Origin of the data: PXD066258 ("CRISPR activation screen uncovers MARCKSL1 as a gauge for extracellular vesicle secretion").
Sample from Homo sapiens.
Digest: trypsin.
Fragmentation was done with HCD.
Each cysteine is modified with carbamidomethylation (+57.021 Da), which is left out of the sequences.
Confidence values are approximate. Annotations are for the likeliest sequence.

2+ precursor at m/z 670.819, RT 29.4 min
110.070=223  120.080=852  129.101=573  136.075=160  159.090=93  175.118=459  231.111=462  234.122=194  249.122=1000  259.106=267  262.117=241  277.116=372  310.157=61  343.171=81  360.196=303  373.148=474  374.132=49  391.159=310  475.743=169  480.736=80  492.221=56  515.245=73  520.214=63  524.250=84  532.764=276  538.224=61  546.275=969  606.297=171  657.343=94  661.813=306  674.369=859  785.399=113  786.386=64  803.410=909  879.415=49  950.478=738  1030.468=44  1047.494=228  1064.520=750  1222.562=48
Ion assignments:
120.080 Imm-F
159.090 Imm-W
175.118 y1
234.122 int. FN-CO
249.122 a2
259.106 b2-H2O
262.117 int. FN
277.116 b2
343.171 y3-NH3
360.196 y3
373.148 b3-H2O
374.132 b3-NH3
391.159 b3
475.743 y7++
520.214 b4-H2O
524.250 y8-NH3++
532.764 y8++
538.224 b4
546.275 y4
606.297 y9++
657.343 y5-NH3
661.813 p-H2O++
674.369 y5
785.399 y6-H2O
786.386 y6-NH3
803.410 y6
950.478 y7
1047.494 y8-NH3
1064.520 y8
Putative peptide: EFNFEKWNAR
Reliability: 0.99
Modifications: none | Chemical formula: C62H85N17O17 | Calculated mass: 1339.6309 Da | Source protein: General transcription factor II-I (GTF2I, P78347) | Organism: Homo sapiens | Stretches of unproven order: N8-A9